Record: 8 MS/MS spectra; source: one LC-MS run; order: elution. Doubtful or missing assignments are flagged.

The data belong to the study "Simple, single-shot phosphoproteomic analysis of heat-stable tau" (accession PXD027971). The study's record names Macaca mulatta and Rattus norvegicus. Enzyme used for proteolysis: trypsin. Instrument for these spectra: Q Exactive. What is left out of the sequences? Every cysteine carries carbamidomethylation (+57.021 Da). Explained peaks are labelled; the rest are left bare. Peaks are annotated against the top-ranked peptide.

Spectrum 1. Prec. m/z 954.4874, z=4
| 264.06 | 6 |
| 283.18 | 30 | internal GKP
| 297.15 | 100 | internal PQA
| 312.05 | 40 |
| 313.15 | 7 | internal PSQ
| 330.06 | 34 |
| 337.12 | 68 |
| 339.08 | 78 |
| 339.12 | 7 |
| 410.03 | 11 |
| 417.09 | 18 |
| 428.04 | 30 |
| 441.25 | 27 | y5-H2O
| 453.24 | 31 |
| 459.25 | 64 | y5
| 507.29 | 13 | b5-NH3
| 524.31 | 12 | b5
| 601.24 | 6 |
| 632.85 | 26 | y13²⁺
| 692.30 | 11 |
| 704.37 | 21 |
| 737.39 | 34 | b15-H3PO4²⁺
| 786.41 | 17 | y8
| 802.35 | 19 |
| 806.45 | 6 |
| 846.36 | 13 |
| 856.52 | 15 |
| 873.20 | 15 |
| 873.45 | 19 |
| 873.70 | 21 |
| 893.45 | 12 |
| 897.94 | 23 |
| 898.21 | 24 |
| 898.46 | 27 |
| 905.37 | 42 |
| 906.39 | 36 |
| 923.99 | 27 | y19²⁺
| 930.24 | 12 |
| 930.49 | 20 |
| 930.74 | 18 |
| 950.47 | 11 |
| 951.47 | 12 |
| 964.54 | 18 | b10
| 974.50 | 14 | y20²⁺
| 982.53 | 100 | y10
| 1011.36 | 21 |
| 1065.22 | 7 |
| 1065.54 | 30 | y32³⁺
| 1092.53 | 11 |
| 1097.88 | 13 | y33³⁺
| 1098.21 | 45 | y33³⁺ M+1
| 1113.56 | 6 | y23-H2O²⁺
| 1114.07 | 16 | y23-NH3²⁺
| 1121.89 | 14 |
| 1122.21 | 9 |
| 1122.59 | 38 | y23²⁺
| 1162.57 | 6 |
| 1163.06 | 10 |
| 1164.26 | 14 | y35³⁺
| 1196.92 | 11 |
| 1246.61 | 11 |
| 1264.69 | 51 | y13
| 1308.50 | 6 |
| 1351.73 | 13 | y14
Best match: VKPQAPGTGKPSQQS(ph)PAQTPAQQASPGKPVAQQPGSAK
Match confidence: favoured
Runners-up: VKPQAPGTGKPS(ph)QQSPAQTPAQQASPGKPVAQQPGSAK (outside chance)

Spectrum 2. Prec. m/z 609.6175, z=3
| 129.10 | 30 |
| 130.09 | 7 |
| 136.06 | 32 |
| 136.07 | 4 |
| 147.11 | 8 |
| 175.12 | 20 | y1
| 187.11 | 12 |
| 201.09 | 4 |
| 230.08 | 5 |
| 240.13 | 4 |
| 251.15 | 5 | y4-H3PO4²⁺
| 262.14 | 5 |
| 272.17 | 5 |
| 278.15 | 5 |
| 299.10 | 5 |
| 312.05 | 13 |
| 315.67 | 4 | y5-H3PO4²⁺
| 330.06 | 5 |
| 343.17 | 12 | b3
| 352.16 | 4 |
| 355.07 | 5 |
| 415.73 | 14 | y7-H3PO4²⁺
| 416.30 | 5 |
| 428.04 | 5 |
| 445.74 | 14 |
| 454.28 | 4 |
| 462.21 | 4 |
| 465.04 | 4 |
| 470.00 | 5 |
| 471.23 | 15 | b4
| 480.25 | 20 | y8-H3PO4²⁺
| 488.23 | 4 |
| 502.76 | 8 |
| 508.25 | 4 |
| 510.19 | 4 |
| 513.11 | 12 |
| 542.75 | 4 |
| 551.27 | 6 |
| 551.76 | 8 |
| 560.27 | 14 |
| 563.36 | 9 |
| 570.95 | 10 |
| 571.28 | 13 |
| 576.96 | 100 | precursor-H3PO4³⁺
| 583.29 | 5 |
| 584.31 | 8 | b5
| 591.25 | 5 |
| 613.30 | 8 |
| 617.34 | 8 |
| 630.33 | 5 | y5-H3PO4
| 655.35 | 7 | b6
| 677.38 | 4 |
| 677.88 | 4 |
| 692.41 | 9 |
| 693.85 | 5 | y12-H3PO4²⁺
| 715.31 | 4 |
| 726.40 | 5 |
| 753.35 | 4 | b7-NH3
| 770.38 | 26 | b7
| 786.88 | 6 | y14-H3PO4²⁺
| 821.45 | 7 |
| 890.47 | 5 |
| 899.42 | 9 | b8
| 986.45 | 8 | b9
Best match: RADQLADESLES(ph)TRR
Match confidence: favoured
Runners-up: RADQLADESLEST(ph)RR (outside chance)

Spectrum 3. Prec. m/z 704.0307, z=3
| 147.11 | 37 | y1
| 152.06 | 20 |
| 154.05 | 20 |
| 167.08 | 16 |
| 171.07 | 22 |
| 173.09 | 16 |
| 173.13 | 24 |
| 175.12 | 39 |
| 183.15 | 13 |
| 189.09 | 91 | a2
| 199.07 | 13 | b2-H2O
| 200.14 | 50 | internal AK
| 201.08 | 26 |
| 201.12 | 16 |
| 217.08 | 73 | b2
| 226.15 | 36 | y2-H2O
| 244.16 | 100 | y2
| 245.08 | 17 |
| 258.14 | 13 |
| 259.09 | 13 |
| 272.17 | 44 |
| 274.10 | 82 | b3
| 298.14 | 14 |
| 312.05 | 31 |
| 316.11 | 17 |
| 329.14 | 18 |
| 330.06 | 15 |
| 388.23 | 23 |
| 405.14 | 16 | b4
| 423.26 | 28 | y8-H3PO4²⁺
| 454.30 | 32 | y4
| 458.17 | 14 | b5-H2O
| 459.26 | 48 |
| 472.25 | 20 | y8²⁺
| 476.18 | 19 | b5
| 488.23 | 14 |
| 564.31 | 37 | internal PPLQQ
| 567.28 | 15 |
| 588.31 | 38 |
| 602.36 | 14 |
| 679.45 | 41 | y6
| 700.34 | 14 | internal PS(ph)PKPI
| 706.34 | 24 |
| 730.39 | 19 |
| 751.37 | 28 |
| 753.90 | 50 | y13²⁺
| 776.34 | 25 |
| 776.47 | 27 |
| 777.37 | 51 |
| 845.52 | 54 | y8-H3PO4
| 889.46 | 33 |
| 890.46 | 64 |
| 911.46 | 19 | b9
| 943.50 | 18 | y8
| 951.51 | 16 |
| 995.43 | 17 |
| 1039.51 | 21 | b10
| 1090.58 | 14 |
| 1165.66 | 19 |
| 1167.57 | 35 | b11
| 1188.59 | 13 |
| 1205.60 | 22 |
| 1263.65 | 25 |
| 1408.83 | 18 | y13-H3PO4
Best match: SEGMAKPPLQQPS(ph)PKPIPK
Match confidence: secure

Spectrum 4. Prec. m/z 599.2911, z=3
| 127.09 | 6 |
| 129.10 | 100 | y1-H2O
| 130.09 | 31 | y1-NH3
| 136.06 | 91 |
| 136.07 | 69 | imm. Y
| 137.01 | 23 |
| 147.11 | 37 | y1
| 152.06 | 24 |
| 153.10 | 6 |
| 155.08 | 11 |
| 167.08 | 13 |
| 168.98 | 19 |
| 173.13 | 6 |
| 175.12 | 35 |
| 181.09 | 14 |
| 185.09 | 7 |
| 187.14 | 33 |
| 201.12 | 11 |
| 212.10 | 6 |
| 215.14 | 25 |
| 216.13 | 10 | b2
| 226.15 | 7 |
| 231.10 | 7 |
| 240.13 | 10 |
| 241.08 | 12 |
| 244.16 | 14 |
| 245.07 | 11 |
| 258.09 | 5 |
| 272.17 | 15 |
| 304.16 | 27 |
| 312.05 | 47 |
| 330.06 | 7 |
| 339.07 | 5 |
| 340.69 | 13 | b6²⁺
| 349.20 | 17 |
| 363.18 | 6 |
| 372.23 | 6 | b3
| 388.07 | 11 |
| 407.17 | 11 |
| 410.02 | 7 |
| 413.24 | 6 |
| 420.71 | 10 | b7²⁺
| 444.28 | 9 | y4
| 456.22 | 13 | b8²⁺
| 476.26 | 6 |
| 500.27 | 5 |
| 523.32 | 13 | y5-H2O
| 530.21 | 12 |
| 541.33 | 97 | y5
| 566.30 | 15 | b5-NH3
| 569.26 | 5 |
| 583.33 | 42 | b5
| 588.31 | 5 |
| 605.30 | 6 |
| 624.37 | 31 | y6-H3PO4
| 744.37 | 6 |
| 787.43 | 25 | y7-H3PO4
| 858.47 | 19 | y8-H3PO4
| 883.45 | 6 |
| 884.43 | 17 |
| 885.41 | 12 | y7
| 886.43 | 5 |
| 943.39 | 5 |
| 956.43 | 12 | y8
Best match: SKRPNPCAYT(ph)PPSLK
Match confidence: secure

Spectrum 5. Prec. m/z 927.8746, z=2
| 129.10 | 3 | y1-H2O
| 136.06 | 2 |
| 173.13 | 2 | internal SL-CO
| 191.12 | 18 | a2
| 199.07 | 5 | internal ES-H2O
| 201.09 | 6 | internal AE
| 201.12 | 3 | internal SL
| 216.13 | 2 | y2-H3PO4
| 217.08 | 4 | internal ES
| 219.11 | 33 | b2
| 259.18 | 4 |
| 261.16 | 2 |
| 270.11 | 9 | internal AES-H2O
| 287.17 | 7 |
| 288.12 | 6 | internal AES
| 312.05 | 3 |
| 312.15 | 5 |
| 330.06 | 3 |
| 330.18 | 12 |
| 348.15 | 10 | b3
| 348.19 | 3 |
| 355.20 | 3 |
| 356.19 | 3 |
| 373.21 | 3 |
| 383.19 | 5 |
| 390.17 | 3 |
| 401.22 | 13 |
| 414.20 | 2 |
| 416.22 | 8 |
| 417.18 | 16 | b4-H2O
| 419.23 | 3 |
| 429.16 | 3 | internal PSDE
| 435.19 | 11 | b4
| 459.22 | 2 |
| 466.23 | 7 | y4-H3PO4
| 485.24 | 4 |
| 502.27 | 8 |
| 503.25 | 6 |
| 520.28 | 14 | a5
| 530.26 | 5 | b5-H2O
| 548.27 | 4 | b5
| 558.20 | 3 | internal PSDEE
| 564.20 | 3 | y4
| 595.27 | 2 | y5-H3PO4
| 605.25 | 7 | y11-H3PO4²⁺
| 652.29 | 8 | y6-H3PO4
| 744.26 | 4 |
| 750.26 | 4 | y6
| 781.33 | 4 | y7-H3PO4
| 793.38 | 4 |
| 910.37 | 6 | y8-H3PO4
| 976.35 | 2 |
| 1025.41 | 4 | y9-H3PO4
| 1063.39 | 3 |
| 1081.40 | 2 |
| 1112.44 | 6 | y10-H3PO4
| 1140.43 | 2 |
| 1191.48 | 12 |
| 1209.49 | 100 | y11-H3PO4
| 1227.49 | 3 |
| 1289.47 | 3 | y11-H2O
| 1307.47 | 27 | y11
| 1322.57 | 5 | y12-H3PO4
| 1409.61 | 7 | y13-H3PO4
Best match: FAESLPSDEEGESYS(ph)K
Match confidence: favoured
Runners-up: FAESLPSDEEGES(ph)YSK (outside chance)

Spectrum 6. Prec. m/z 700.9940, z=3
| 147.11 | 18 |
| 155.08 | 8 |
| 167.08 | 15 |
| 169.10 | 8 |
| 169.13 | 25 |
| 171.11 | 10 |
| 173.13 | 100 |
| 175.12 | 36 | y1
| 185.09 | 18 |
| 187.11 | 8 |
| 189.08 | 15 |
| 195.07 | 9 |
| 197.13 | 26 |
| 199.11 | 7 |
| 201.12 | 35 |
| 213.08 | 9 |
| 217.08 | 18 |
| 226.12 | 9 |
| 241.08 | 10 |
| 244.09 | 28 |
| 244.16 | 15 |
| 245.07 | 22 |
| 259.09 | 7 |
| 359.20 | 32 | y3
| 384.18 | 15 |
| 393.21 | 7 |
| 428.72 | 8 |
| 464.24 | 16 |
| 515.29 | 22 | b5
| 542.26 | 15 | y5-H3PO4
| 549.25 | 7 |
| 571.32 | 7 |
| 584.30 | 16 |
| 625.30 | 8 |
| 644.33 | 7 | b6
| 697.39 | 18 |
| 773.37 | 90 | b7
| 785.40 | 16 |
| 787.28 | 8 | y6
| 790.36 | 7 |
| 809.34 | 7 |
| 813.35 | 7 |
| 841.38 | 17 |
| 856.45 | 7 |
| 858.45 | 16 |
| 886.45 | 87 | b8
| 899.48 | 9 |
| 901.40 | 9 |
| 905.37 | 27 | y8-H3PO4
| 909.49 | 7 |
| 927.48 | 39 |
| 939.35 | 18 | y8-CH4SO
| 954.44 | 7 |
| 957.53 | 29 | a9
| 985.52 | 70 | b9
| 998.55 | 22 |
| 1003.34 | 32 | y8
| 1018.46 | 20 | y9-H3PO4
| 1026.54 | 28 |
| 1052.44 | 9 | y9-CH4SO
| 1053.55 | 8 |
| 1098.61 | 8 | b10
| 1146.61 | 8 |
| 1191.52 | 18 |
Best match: SRTGLEELVLSEM(ox)NS(ph)PSR
Match confidence: secure

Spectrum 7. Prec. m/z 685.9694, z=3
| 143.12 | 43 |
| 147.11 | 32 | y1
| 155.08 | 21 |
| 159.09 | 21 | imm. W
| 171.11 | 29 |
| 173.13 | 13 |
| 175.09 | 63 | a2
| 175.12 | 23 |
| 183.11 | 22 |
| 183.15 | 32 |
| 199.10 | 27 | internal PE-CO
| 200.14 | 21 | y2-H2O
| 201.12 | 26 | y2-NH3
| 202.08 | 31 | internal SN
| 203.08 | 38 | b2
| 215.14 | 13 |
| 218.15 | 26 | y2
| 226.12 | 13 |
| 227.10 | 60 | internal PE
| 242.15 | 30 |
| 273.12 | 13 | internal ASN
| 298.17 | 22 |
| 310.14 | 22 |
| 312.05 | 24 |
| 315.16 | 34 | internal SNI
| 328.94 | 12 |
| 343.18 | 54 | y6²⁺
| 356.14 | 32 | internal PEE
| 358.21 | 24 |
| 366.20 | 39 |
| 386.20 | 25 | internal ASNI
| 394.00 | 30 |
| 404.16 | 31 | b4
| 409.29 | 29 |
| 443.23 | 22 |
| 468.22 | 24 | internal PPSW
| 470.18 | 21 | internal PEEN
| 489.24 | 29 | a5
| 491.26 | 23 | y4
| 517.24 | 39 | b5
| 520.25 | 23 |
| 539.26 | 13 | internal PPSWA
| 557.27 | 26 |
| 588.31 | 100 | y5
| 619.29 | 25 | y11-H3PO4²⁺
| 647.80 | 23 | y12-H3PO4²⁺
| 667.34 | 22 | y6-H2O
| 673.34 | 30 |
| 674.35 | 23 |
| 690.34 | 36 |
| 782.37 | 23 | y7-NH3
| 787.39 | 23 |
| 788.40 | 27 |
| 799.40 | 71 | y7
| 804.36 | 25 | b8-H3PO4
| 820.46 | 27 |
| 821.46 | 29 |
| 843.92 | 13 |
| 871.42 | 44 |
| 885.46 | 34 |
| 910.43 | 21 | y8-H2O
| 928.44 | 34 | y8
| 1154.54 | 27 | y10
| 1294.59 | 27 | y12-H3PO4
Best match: MASNIFGT(ph)PEENPPSWAK
Match confidence: secure

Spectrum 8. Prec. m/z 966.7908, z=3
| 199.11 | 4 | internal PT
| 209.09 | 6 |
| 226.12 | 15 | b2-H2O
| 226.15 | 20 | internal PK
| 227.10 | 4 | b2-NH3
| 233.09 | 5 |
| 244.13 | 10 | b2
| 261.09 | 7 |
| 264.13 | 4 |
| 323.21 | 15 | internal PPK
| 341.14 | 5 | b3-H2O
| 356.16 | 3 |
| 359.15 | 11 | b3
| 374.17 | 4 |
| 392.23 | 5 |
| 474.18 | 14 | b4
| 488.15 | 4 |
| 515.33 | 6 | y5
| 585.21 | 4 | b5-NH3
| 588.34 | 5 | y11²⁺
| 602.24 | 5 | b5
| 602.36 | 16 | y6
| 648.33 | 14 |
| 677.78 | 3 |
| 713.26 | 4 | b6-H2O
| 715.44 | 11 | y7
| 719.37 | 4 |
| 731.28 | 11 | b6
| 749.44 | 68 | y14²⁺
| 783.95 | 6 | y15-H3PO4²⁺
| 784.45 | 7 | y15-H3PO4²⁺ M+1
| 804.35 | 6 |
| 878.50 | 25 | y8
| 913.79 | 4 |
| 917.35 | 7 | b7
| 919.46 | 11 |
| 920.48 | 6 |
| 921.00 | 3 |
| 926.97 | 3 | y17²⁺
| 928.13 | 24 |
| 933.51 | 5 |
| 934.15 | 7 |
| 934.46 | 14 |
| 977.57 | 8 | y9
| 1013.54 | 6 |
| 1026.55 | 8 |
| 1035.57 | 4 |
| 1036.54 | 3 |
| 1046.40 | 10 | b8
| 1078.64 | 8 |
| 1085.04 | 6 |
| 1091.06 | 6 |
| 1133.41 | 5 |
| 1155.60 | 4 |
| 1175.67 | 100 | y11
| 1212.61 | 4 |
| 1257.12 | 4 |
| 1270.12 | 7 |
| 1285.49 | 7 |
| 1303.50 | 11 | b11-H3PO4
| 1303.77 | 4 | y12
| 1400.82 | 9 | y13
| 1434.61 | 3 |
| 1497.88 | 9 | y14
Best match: DKDDQEWESTS(ph)PPKPTVYISGVIAR
Match confidence: probable